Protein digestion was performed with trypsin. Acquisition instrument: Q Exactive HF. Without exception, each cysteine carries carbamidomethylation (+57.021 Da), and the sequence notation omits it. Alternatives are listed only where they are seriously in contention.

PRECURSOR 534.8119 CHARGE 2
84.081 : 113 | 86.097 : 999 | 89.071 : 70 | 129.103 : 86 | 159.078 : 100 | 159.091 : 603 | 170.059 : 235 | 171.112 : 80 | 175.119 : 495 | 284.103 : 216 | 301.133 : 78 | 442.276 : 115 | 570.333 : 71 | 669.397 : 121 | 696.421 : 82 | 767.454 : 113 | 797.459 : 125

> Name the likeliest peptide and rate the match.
{"ASLGAVQPAVR": "99%"}

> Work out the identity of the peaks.
175.12 y1; 442.28 y4; 570.33 y5; 669.40 y6; 797.46 y8; 159.08 b2; 171.11 internal LG; 86.10 L/I immonium